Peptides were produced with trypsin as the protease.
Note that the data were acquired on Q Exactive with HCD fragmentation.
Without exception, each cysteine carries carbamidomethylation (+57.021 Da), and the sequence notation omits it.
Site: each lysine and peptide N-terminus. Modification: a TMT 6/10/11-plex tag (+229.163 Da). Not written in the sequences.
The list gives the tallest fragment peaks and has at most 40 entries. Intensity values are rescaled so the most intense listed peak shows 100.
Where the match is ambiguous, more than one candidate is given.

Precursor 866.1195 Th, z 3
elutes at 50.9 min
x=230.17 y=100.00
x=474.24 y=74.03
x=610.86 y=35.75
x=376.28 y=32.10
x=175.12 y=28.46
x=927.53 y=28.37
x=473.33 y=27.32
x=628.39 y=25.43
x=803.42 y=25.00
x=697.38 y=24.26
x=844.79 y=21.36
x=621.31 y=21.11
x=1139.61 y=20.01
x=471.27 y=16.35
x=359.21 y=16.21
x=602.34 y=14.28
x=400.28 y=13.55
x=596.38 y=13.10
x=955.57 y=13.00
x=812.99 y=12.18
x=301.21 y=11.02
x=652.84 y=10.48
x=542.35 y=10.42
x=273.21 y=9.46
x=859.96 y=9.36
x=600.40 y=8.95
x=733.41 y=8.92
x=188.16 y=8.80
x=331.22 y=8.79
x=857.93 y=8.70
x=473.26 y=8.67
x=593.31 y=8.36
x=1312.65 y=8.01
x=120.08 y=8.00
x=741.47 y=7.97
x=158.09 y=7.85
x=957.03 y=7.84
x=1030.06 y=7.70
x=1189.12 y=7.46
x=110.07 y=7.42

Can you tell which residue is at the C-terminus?
It is arginine (R).

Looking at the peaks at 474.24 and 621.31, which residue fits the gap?
The gap amounts to 147.07; the matching residue is phenylalanine (F) at residue mass 147.07.

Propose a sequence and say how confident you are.
EDFPQKW[Trp->Kynurenin]PDLLTEM[Oxidation]VNR 0.90

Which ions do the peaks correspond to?
Imm-F	120.08
y1-NH3	158.09
y1	175.12
whole tag	230.17
a1	331.22
b1	359.21
y4-CH4SO	471.27
b2	474.24
a3	593.31
b6++	602.34
b3	621.31
b7++	697.38
b9++	803.42
prec-CH4SO+++	844.79
b10++	859.96
y8-CH4SO	927.53
y10-CH4SO	1139.61

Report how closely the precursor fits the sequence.
Against the calculated m/z of 866.1209, the error is -1.6 ppm.